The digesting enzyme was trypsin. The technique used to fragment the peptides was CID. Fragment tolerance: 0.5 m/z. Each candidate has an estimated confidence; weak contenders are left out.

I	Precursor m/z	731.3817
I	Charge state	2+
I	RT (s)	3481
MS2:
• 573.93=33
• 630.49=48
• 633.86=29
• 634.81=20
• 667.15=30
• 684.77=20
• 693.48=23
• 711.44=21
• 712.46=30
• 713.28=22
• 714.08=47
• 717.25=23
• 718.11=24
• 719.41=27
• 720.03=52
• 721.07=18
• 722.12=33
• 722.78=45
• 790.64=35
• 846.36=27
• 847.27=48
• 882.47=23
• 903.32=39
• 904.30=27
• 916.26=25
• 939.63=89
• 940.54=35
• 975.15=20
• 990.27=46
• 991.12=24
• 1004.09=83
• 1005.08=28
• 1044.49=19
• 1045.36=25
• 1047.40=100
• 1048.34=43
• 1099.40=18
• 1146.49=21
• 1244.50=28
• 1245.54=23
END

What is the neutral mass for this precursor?
Result 1460.749 Da; calc: (m/z − 1.00728) × 2.

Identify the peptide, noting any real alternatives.
VCIVGSGNWGSAIAK
Confidence in the match: 0.99

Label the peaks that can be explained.
573.93 y(12) 2+
630.49 y(13) 2+
722.12 parent-H2O 2+
846.36 y(8)
903.32 y(9)
904.30 y(9) isotope
916.26 b(9)
990.27 y(10)
991.12 y(10) isotope
1047.40 y(11)
1048.34 y(11) isotope
1146.49 y(12)
1244.50 b(13)
1245.54 b(13) isotope